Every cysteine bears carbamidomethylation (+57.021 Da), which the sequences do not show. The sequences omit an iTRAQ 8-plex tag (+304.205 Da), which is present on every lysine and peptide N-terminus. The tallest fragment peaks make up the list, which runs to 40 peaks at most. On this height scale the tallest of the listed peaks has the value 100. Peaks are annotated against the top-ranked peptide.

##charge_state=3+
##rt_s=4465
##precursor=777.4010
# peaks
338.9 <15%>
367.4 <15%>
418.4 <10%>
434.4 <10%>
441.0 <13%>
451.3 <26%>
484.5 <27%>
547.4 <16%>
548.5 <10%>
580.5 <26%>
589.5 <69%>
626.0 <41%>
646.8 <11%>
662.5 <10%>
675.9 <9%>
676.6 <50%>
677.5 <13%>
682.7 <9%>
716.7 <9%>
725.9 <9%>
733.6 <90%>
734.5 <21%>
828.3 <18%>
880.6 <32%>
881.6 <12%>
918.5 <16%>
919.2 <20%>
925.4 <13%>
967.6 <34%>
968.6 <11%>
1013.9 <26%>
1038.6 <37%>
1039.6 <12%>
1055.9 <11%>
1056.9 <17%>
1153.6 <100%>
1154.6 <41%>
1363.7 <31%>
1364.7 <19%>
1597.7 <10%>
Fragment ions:
451.3,y(1) +K
676.6,y(3) +PQ
338.9,y(3) 2+
733.6,y(4) +G
367.4,y(4) 2+
880.6,y(5) +M[Oxidation]
441.0,y(5) 2+
967.6,y(6) +S
484.5,y(6) 2+
589.5,y(8) 2+ +PL
646.8,y(9) 2+ +D
418.4,b(1) +L
547.4,b(2) +E
1038.6,b(5) +CW[Dioxidation]I
1153.6,b(6) +D
626.0,b(7) 2+ +P
1363.7,b(8) +L
682.7,b(8) 2+
725.9,b(9) 2+ +S
1597.7,b(10) +M[Oxidation]
828.3,b(11) 2+ +G
434.4,y(1)-NH3
580.5,y(8)-H2O 2+
677.5,y(3) 13C
734.5,y(4) 13C
881.6,y(5) 13C
968.6,y(6) 13C
1039.6,b(5) 13C
1154.6,b(6) 13C
1364.7,b(8) 13C
Hits:
* LECW[Dioxidation]IDPLSM[Oxidation]GPQK (confidence 90%)
Explained intensity: 86%
Bond coverage: 10 of 13
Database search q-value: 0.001
Source protein: Regulatory associated protein of MTOR, complex 1 (Rptor, D3ZDU2)
Location: 102-115
Observed mass: 2329.181 Da

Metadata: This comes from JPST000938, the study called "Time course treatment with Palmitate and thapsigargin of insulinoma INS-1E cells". Organism of origin: Rattus rattus. Sample details: material: INS-1E insulinoma cells; strain: INS-1E. Cleavage enzyme: trypsin. The instrument was LTQ Orbitrap Velos, and the fragmentation method was CID. MS2 resolution: low (0.5 m/z tolerance).